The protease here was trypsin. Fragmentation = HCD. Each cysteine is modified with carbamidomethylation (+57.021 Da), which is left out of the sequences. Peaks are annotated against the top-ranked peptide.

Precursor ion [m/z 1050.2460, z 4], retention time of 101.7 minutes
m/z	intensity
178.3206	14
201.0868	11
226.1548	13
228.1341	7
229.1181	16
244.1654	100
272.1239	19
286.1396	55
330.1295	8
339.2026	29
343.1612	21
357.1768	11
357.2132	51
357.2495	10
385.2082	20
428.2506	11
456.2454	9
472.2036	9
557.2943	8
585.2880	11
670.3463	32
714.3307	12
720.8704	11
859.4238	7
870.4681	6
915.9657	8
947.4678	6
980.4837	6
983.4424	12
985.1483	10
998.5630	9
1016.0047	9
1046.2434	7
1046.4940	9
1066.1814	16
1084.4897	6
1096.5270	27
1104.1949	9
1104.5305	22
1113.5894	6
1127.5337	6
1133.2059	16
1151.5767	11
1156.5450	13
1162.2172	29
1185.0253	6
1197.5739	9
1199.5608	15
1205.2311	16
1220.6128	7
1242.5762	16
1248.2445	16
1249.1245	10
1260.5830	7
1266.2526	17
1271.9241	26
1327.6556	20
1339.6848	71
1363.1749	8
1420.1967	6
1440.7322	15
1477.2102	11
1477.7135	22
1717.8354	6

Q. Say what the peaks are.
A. y2 +PK at 244.1654; y3 +I at 357.2495; y8 at 870.4681; y9 +K at 998.5630; y10 +D at 1113.5894; y10^2 at 557.2943; y12 +PE at 1339.6848; y12^2 at 670.3463; y13 +T at 1440.7322; y13^2 at 720.8704; y15 +NY at 1717.8354; y15^2 at 859.4238; y16^2 +L at 915.9657; y17^2 +E at 980.4837; y18^2 +A at 1016.0047; y21^2 +SAL at 1151.5767; y25^2 at 1327.6556; y26^2 +A at 1363.1749; y27^2 +N at 1420.1967; y28^2 +N at 1477.2102; y28^3 at 985.1483; y30^3 +GW at 1066.1814; y31^3 +N at 1104.1949; y32^3 +S at 1133.2059; y33^3 +S at 1162.2172; y34^3 +E at 1205.2311; y35^3 +E at 1248.2445; y36^3 +A at 1271.9241; b2 +LD at 229.1181; b3 +G at 286.1396; b4 +V at 385.2082; b5 +A at 456.2454; b6 +E at 585.2880; b7 +E at 714.3307; b22^2 at 1084.4897; y2-H2O at 226.1548; a4 at 357.2132; a5 at 428.2506; internal-AE at 201.0868; internal-LN at 228.1341; internal-DGV at 272.1239; internal-AEE at 330.1295; internal-NVE at 343.1612; internal-ELN at 357.1768; y31^3 13C at 1104.5305; y28^2 13C at 1477.7135

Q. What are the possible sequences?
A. LDGVAEESSNGWNNAGTGHSALAELNYTPEDKNGNVEIPK (99%)

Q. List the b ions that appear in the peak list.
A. b2, b3, b4, b5, b6, b7 and b22.

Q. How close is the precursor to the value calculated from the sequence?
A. Theoretical m/z = 1050.2453, thus error = +0.6 ppm.